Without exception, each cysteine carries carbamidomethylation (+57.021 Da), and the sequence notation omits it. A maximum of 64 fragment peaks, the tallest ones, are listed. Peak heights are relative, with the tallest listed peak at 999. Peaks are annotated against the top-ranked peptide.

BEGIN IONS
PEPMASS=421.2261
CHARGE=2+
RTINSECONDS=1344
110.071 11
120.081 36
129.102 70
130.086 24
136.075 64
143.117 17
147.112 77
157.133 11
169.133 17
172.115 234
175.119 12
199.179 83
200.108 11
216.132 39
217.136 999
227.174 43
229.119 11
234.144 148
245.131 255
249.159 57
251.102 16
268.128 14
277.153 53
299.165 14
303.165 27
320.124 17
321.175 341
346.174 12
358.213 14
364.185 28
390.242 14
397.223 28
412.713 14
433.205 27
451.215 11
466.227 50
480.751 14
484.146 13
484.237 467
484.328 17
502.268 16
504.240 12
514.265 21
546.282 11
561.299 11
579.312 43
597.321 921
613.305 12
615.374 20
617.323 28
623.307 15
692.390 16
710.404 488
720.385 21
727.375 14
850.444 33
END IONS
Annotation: a2 217.14; y5 597.32; y6 710.40; y4 484.24; y3 321.18; b2 245.13; y2 234.14; internal LI-CO 199.18; y1 147.11; y1-H2O 129.10; imm. Y 136.08; internal IY-CO 249.16; internal IY 277.15; y4-H2O 466.23; y5-H2O 579.31; internal LI 227.17; y2-H2O 216.13; internal IYS 364.19; y3-H2O 303.17; y1-NH3 130.09; internal YS 251.10; y6-H2O 692.39; prec-NH3(2+) 412.71; y5(2+) 299.17; b3 358.21; internal IYS-H2O 346.17; internal IYSS 451.22
Top hit: MLIYSSK
Confidence in the match: 98%
Modifications: none
Chemical formula: C38H64N8O11S
Calculated mass: 840.4415 Da
Error: -4.6 ppm
Explained intensity: 86%
Cleavages seen: 6 of 6
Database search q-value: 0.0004
Order not fixed by the main ion series: none

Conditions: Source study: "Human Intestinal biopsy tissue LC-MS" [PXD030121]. The origin of the sample is Homo sapiens. Sample conditions: material: colon biopsy tissue; clinical group: severe ulcerative colitis; treatment: none (no infliximab history). Digestion: trypsin. Fragmentation by HCD; spectra measured on Orbitrap Exploris 480.